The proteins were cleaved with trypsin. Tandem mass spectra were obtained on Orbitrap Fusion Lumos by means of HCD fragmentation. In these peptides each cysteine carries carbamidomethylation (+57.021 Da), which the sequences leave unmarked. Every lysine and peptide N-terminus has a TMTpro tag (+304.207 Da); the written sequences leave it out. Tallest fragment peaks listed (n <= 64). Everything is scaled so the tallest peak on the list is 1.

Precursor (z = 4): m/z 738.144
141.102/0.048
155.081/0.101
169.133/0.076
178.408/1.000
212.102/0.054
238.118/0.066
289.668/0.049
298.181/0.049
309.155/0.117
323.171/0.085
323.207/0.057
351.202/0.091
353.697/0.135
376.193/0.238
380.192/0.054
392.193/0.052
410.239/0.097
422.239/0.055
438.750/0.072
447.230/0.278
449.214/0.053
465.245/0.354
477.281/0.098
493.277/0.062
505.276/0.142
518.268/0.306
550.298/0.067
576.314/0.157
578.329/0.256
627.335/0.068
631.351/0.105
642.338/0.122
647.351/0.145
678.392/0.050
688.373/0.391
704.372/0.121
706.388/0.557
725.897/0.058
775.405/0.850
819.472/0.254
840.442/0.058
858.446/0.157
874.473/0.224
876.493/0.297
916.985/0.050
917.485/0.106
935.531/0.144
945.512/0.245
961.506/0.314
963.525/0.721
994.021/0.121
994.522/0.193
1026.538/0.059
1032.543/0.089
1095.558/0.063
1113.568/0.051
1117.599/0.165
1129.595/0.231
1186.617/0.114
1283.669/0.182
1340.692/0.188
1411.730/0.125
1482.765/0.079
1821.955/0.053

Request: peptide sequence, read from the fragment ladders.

Neutral precursor mass: 2948.547 Da, from m/z 738.144 at charge 4+.

Stepping through the y ions from the C-terminus, beginning from water plus a proton (19.018):
y? 376.193: +357.175 = an unread stretch
y? 447.230: +71.037 = A
y? 518.268: +71.038 = A
y? 631.351: +113.083 = L/I
y? 688.373: +57.022 = G
y? 775.405: +87.032 = S
y? 874.473: +99.068 = V
y? 961.506: +87.033 = S
y? 1032.543: +71.037 = A
y? 1129.595: +97.052 = P
y? 1186.617: +57.022 = G
y? 1283.669: +97.052 = P
y? 1340.692: +57.023 = G
y? 1411.730: +71.038 = A
y? 1482.765: +71.035 = A
From the final y ion to the whole peptide (MH+): 1466.79 = an unread stretch

Starting from a proton (1.007), the b series reads from the N-terminus:
b1 465.245: +464.238 = C(+57.02) with the terminal +304.21
b2 578.329: +113.084 = L/I
b3 706.388: +128.059 = Q
b4 819.472: +113.084 = L/I
b5 876.493: +57.021 = G
b6 963.525: +87.032 = S
b8 1117.599: +154.074 = possibly G + P (order not shown)

Given the precursor mass, the b ion at 1117.599 and the y ion at 1482.765 break bonds that are 350.20 apart: an unread stretch

Putting the steps together: CLQLGS[154.074][350.20]AAGPGPASVSGLAA[357.175]. This is not a full sequence. Mass does not tell L from I, so L stands for either.

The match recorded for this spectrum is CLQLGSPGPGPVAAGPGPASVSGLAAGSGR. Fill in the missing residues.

154.074 = PG (calculated 154.074)
350.20 = PGPV (calculated 350.195)
357.175 = GSGR (calculated 357.176)
The whole peptide comes to 2948.546 Da, against 2948.547 measured.

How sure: 99%
What each peak is: 376.193 [y4], 447.230 [y5], 518.268 [y6], 631.351 [y7], 688.373 [y8], 775.405 [y9], 874.473 [y10], 961.506 [y11], 1032.543 [y12], 1129.595 [y13], 1186.617 [y14], 1283.669 [y15], 642.338 [y15^2], 1340.692 [y16], 1411.730 [y17], 1482.765 [y18], 916.985 [y22^2], 994.021 [y24^2], 465.245 [b1], 578.329 [b2], 706.388 [b3], 819.472 [b4], 876.493 [b5], 963.525 [b6], 1117.599 [b8], 678.392 [a3], 935.531 [a6], 155.081 [internal PG], 212.102 [internal GPG], 309.155 [internal PGPG], 323.171 [internal PGPA], 351.202 [internal PGPV], 422.239 [internal PGPVA], 493.277 [internal PGPVAA], 505.276 [internal PGPGPV], 917.485 [y22^2 iso1], 994.522 [y24^2 iso1]